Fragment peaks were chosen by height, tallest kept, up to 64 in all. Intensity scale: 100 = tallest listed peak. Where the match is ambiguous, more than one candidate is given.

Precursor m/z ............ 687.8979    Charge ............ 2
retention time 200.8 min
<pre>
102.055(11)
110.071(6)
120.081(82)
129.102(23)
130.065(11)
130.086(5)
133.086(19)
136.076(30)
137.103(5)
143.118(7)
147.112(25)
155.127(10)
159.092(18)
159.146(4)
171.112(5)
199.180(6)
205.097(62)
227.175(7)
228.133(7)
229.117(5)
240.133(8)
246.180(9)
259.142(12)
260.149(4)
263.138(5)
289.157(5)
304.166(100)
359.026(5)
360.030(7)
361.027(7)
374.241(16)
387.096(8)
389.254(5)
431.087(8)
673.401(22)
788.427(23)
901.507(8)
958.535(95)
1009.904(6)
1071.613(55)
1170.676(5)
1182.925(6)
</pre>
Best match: FGVLGLDLWQVK
Confidence: high
Formula: C67H103N15O16
Monoisotopic mass: 1373.7707 Da
Error: +7.6 ppm
Protein: Calreticulin (CALR, P27797)
Location: 311-322
Species: Homo sapiens
Ion assignments: 304.166: b3, 958.535: y8, 120.081: Imm-F, 205.097: b2, 1071.613: y9, 147.112: y1, 129.102: y1-H2O, 788.427: y6, 673.401: y5, 159.092: Imm-W, 374.241: y3, 246.180: y2, 901.507: y7, 143.118: internal LG-CO, 228.133: internal QV, 1170.676: y10, 229.117: internal LD, 130.086: y1-NH3, 171.112: internal LG

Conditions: The sample derives from Homo sapiens. Sample details: material: prostate tissue (FFPE radical prostatectomy); extract: whole cell protein extract, SAX fractionated; method: Super-SILAC spike-in reference, Q Exactive. Which fragmentation method? HCD.